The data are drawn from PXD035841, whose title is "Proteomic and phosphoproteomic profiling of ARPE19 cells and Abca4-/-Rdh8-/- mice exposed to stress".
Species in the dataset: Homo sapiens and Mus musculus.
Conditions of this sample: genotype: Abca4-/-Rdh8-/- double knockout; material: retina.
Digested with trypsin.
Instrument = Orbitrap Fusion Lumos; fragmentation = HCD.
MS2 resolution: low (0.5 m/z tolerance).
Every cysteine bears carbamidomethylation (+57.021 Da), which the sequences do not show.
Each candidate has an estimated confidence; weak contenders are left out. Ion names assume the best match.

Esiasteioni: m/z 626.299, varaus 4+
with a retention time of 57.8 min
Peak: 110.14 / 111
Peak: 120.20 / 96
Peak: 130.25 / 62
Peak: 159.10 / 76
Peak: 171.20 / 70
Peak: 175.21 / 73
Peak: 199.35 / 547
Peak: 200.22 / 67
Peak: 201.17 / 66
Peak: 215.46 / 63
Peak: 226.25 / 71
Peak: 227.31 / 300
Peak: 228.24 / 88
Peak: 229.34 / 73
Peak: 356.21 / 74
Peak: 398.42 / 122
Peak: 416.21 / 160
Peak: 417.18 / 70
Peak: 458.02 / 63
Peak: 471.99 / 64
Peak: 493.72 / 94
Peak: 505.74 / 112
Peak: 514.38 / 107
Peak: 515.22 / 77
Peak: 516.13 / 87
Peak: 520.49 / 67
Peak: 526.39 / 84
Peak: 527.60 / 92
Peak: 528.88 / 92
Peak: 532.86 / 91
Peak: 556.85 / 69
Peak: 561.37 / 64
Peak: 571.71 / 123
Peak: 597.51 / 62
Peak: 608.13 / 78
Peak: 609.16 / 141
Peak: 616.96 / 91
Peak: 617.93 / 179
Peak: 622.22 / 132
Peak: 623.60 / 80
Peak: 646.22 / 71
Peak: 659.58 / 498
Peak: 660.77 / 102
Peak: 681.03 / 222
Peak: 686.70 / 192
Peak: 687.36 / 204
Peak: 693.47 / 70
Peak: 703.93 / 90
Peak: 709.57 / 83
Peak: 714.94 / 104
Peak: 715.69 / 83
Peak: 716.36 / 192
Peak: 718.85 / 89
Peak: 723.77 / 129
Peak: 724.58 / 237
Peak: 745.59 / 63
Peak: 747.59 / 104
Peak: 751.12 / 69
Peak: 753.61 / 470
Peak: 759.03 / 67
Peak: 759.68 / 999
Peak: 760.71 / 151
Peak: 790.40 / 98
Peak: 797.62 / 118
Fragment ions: 175.21 [y1+] | 416.21 [y3+] | 790.40 [y6+] | 227.31 [b2+] | 458.02 [b9++] | 528.88 [b11++] | 398.42 [y3-H2O+] | 514.38 [y4-NH3+] | 199.35 [a2+] | 659.58 [y5+ or y11++] | 759.68 [y13++ or y21+++] | 622.22 [precursor-H2O++++] | 110.14 [Imm-H] | 120.20 [Imm-F]
Sequences that fit:
* ILMSHTSGSAAEAFAHTMQDLQR, probability 0.98
PTMs: none
Chemical formula: C105H168N32O35S2
Calculated monoisotopic mass: 2501.1791 Da
Matched intensity: 39%
Backbone bonds with an ion: 6 of 22
Specificity: one end was not made by the enzyme